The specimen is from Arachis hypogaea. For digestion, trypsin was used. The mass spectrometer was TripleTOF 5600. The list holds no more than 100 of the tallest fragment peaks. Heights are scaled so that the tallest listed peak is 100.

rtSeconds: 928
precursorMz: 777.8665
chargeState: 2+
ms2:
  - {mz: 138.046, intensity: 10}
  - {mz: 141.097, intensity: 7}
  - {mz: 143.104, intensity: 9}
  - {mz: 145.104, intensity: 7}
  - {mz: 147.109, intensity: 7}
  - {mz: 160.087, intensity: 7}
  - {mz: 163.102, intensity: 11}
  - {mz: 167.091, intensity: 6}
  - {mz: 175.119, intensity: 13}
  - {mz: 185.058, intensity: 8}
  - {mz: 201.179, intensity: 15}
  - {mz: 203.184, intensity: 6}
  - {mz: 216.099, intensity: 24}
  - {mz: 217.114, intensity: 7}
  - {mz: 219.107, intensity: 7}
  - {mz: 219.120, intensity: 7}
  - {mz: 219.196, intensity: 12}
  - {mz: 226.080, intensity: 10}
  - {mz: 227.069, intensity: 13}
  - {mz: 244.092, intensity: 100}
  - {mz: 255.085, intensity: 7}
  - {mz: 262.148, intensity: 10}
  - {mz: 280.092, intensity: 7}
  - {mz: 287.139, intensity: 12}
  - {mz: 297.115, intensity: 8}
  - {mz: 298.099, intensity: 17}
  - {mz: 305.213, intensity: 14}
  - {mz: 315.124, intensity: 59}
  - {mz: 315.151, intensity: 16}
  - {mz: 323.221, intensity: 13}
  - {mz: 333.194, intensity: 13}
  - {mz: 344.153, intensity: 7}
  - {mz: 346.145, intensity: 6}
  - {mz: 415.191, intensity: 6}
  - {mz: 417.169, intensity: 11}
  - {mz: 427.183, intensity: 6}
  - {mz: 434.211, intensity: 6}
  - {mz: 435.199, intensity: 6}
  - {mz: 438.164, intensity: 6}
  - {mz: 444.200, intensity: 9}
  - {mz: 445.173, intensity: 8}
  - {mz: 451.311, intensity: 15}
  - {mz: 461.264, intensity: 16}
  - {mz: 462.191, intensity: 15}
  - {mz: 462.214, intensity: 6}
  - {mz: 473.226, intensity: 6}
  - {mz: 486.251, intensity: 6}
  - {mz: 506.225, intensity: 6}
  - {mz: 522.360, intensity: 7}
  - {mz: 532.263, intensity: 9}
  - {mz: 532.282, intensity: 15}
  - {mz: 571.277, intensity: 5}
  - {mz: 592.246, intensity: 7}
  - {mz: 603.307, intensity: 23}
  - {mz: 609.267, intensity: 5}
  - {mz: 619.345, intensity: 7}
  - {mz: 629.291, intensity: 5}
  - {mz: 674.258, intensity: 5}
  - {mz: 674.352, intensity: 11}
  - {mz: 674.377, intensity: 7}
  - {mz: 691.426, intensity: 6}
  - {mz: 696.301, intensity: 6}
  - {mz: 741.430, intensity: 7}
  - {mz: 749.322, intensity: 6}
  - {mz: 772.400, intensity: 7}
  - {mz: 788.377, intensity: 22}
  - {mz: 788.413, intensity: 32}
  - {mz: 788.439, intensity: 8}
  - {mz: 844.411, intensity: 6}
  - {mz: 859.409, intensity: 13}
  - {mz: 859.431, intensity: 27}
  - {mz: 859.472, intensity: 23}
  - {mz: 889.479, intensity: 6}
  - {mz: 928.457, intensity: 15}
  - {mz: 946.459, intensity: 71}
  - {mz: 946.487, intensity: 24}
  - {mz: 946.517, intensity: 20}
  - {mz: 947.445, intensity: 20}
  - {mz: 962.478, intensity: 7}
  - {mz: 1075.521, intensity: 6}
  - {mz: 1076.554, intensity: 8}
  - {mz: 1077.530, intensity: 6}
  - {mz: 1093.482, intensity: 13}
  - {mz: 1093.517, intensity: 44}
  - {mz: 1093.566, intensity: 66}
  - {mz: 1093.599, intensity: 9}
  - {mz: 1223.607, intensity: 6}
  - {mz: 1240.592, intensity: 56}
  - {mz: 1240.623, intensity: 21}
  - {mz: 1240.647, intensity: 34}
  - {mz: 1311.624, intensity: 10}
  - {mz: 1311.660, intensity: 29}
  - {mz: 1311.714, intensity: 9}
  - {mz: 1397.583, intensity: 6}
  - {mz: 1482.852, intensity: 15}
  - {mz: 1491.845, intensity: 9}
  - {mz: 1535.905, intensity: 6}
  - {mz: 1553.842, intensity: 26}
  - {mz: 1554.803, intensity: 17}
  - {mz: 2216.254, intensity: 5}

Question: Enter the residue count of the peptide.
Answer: Its length is 15 residues.

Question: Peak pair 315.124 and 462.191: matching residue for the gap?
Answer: Gap of 147.067 observed, consistent with residue mass 147.068 for phenylalanine (F).

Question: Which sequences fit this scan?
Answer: {"NEAFFSANAAAQASR": 0.99}

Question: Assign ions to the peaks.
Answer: y1 at 175.119; a2 at 216.099; b2-H2O at 226.080; b2-NH3 at 227.069; b2 at 244.092; y2 at 262.148; a3 at 287.139; b3-H2O at 297.115; b3-NH3 at 298.099; b3 at 315.124; y3 at 333.194; int. SANA at 344.153; b4-NH3 at 445.173; b4 at 462.191; y5 at 532.282; b5-NH3 at 592.246; y6 at 603.307; b5 at 609.267; y7 at 674.352; b6 at 696.301; b7-H2O at 749.322; y8 at 788.413; y9 at 859.431; y10-H2O at 928.457; y10 at 946.459; y11-H2O at 1075.521; y11 at 1093.517; y12 at 1240.592; y13 at 1311.660

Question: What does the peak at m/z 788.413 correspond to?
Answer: m/z: 788.413 | Ion: y8 | Description: the last 8 residues (NAAAQASR), charge 1+